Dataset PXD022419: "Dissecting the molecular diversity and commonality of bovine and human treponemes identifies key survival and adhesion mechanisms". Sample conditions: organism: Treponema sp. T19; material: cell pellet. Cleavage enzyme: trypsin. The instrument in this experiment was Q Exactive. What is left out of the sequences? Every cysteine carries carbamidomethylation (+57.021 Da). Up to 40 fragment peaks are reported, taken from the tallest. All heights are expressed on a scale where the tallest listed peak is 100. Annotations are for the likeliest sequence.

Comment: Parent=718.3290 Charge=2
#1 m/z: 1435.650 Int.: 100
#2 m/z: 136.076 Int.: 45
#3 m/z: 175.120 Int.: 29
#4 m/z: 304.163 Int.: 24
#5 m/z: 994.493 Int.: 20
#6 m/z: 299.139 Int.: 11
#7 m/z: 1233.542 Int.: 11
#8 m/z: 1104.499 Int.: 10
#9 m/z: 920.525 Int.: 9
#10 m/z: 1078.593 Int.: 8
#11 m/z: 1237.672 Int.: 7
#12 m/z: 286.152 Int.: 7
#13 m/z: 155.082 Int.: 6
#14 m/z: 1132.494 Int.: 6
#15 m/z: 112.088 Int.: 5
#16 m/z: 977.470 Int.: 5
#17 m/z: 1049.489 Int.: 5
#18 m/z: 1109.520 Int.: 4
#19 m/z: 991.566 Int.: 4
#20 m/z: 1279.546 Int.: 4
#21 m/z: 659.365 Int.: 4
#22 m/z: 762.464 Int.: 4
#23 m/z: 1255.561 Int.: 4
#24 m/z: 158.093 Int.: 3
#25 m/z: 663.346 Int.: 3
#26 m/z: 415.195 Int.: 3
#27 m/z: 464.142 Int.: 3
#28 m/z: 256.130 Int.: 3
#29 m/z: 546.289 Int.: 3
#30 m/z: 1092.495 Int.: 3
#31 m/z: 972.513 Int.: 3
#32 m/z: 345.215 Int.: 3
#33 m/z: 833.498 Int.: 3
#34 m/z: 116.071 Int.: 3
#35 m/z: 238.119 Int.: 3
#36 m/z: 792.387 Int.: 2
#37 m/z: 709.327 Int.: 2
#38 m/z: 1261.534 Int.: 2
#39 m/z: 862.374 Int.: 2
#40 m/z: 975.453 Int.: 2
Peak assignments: 175.12 = y1 +R; 304.16 = y2 +E; 546.29 = y4 +LE; 972.51 = y8; 1109.52 = y9 +D[Cation:Na]; 464.14 = b3 +YYD[Cation:Na]; 1132.49 = b9; 1261.53 = b10 +E; 158.09 = y1-NH3; 286.15 = y2-H2O; 415.20 = y3-H2O; 1092.50 = y9-NH3; 1255.56 = y10-NH3; 299.14 = a2; 1104.50 = a9; 1233.54 = a10; 709.33 = p-H2O++; 1435.65 = p; 112.09 = immonium R-NH3; 136.08 = immonium Y
Top hit: YYDNAQLLEER with a sodium ion in place of a proton (+21.982 Da); the site is not settled [fairly high]
Protein match: Cytoplasmic filament protein A (HMPREF9195_01618, A0AA87TEN0)
Protein positions: 392-402
Neutral mass: 1434.643 Da